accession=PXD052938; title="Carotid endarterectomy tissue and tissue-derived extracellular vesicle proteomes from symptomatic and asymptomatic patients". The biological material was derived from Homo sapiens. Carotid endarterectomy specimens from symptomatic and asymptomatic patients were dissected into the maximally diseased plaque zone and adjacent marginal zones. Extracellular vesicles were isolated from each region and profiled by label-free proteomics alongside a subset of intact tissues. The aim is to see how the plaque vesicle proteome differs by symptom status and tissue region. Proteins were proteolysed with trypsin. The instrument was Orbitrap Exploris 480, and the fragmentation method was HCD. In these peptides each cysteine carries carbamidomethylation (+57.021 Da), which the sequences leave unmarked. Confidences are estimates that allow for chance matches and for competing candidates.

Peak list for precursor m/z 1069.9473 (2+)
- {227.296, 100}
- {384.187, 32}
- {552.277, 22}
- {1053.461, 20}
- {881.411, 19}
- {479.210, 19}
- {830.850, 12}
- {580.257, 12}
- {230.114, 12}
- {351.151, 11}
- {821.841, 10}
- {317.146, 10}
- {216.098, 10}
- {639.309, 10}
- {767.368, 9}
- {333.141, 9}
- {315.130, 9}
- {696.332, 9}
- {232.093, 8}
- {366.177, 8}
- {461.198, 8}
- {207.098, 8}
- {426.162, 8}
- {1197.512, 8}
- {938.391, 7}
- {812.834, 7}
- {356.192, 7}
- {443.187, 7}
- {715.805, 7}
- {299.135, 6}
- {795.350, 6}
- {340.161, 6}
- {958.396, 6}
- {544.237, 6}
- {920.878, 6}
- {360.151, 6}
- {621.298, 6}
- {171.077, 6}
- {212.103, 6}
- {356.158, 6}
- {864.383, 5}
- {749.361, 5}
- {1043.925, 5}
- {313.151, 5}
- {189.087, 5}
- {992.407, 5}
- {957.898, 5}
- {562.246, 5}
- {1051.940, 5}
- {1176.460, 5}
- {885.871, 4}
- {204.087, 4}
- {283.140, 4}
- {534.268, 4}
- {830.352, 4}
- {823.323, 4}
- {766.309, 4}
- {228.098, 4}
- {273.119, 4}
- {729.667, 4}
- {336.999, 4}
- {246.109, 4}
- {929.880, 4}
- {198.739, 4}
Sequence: APNTPASGANGDGSM[+15.9949]SQTQSGST
Reliability: almost certain, 99%
Alternative assignments: nothing close
Modified residues: oxidation on M15
Formula: C81H131N27O39S
Calculated monoisotopic mass: 2137.8818 Da
Error: -0.8 ppm
Matched intensity: 55%
Bonds covered: 14 of 22
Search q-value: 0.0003
Protein's organism: Achromobacter lyticus
Observed mass: 2137.880 Da
Termini: one end was not made by the enzyme
Residues the ladder does not order: A1-N3, P5-A6, G11-D12, G13-S14, S16-Q17, S20-G21, S22-T23
Annotation:
b4	384.187
b6	552.277
b12	1053.461
b10	881.411
y5	479.210
y6	580.257
QT internal	230.114
y4	351.151
SQT internal	317.146
NT internal	216.098
b7	639.309
b9	767.368
y4-H2O	333.141
b8	696.332
SGS internal	232.093
b4-H2O	366.177
y5-H2O	461.198
y2	207.098
b14	1197.512
a4	356.192
SQT-H2O internal	299.135
y8	795.350
QSGS internal	360.151
b7-H2O	621.298
PN internal	212.103
b10-NH3	864.383
b9-H2O	749.361
PNT internal	313.151
y2-H2O	189.087
y6-H2O	562.246
b3	283.140
b6-H2O	534.268
QSG internal	273.119
y3-H2O	246.109